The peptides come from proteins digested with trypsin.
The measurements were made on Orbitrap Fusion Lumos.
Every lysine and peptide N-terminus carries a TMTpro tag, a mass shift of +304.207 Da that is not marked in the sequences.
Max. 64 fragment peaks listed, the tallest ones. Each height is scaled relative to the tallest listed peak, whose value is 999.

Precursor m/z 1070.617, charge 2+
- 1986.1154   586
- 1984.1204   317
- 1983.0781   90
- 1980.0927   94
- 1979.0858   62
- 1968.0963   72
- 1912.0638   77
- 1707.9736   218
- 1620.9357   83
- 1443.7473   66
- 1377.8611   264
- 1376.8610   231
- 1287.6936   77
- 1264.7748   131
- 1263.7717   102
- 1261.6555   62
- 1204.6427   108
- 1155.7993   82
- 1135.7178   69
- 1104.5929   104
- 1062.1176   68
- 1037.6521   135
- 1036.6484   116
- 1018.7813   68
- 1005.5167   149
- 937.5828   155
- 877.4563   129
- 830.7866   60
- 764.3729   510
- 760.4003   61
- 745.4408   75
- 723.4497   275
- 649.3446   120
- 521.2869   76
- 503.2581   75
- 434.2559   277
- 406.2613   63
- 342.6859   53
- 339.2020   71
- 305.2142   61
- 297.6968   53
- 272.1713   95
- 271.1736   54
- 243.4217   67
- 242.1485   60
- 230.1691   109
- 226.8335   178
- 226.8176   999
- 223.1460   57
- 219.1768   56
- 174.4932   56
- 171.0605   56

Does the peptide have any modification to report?
Negative.

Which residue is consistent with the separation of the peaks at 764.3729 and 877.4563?
gap=113.0834; residue=leucine or isoleucine (L/I); residue mass=113.0841

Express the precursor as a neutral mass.
Evaluating 2 × (m/z − 1.00728) gives 2139.219 Da.

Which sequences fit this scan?
ESGADIQVVTLPVAAIPR
Reliability: 0.99

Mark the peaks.
internal-VAA	242.1485
y2	272.1713
tag ion	305.2142
internal-PVAA	339.2020
a1	406.2613
b1	434.2559
b2	521.2869
b4	649.3446
y7	723.4497
b5	764.3729
b6	877.4563
y9	937.5828
b7	1005.5167
y10	1036.6484
y10 iso1	1037.6521
b8	1104.5929
y11	1135.7178
y12	1263.7717
y12 iso1	1264.7748
y13	1376.8610
y13 iso1	1377.8611